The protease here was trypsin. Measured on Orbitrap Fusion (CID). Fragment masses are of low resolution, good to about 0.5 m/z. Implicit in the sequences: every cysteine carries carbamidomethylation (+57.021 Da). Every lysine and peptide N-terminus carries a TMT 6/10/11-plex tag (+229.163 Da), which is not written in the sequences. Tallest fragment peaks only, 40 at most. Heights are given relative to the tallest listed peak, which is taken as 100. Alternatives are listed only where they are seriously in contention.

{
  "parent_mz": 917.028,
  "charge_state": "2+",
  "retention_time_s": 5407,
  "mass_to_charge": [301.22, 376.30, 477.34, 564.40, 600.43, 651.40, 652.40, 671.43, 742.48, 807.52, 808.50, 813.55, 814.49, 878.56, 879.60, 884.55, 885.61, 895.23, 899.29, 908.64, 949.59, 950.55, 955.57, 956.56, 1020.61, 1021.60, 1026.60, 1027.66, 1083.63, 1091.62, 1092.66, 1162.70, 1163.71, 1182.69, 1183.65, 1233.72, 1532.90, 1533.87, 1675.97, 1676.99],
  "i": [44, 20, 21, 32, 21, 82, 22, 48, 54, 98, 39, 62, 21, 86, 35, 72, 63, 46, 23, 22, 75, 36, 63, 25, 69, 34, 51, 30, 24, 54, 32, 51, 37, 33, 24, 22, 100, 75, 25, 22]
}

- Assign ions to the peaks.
  301.22 -> b1 | 376.30 -> y1 | 477.34 -> y2 | 564.40 -> y3 | 600.43 -> b4 | 651.40 -> y4 | 652.40 -> y4+i | 671.43 -> b5 | 742.48 -> b6 | 807.52 -> y6 | 808.50 -> y6+i | 813.55 -> b7 | 814.49 -> b7+i | 878.56 -> y7 | 879.60 -> y7+i | 884.55 -> b8 | 949.59 -> y8 | 950.55 -> y8+i | 955.57 -> b9 | 956.56 -> b9+i | 1020.61 -> y9 | 1021.60 -> y9+i | 1026.60 -> b10 | 1027.66 -> b10+i | 1083.63 -> b11 | 1091.62 -> y10 | 1092.66 -> y10+i | 1162.70 -> y11 | 1163.71 -> y11+i | 1182.69 -> b12 | 1183.65 -> b12+i | 1233.72 -> y12 | 1532.90 -> y15 | 1533.87 -> y15+i

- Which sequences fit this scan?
  APTTAAAAAAGVSSTK
Probability: 99%
Not ruled out: none close

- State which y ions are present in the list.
  y1, y2, y3, y4, y6, y7, y8, y9, y10, y11, y12 and y15.